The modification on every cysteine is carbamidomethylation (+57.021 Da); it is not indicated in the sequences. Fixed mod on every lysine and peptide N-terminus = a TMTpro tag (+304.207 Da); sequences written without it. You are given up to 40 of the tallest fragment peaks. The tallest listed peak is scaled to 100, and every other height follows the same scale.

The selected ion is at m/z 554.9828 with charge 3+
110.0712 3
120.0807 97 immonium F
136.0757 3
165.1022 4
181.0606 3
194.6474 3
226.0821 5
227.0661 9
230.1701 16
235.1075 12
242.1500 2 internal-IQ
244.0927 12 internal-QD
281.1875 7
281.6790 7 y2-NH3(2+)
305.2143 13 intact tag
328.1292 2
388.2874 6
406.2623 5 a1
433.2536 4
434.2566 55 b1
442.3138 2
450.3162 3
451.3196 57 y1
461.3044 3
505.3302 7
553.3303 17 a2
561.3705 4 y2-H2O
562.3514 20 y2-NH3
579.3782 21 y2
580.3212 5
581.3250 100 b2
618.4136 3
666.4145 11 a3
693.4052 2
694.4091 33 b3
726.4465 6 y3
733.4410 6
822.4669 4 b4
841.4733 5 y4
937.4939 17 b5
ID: EFIQDFQK - 0.99
Modifications: only the fixed ones; Matched intensity: 82%; Bonds covered: 7 of 7; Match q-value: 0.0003; Source protein: GTPase-activating protein and VPS9 domain-containing protein 1 (GAPVD1, Q14C86); Residues: 1267-1274; Species: Homo sapiens; Neutral mass: 1661.927 Da

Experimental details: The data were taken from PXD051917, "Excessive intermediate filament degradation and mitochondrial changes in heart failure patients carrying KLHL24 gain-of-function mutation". Taxonomy: Homo sapiens. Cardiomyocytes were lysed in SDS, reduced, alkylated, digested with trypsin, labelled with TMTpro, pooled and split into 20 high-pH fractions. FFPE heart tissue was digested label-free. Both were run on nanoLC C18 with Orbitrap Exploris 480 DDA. Peptides were generated by digestion with trypsin. MS2 spectra: HCD, acquired on Orbitrap Exploris 480.